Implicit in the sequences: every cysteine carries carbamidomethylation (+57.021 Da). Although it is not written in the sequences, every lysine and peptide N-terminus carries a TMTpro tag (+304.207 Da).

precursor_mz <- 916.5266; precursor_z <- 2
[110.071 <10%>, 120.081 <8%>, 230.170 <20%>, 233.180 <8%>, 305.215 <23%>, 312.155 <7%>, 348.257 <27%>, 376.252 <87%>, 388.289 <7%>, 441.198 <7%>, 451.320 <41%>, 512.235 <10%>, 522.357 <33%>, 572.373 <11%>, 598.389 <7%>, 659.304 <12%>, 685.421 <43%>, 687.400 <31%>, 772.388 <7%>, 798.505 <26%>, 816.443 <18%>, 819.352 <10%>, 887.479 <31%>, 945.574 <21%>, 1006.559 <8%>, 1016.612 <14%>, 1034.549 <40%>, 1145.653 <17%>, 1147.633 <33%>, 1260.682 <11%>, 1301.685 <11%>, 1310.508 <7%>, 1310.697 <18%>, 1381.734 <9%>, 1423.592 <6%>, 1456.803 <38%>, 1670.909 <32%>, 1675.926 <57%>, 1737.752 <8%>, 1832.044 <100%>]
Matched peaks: 451.320 y1, 522.357 y2, 685.421 y3, 798.505 y4, 945.574 y5, 1016.612 y6, 1145.653 y7, 1260.682 y8, 1456.803 y10, 376.252 b1, 572.373 b3, 687.400 b4, 816.443 b5, 887.479 b6, 1034.549 b7, 1147.633 b8, 1310.697 b9, 1381.734 b10, 348.257 a1, 1006.559 a7, 1832.044 precursor, 312.155 int PVD, 441.198 int PVDE, 512.235 int PVDEA, 659.304 int PVDEAF, 120.081 F immonium, 305.215 whole tag
Peptide candidates:
1. APVDEAFLYAK (0.99)
Modifications: only the fixed ones
Molecular formula: C74[13C]14H136N14[15N]4O23
Calculated monoisotopic mass: 1831.0377 Da
Matched intensity: 79%
Backbone bonds with an ion: 9 of 10
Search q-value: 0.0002
Protein match: Xaa-Pro aminopeptidase 3 (Xpnpep3, B5DEQ3)
Location: 275-285
Organism: Rattus norvegicus
Observed mass: 1831.039 Da
Residues the ladder does not order: P2-V3

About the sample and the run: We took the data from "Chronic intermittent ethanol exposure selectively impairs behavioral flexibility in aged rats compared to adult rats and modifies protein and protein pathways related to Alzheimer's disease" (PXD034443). Organism of origin: Rattus norvegicus. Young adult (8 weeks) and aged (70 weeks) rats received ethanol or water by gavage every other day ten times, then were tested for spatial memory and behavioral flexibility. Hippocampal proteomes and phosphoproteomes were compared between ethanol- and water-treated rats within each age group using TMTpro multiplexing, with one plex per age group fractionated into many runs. Sample conditions: material: hippocampus; time: young adult (8 weeks old at start); tmt mix: ethanol gavage and water gavage rats; fraction: 3. Digestion was done with trypsin. The data come from Q Exactive HF.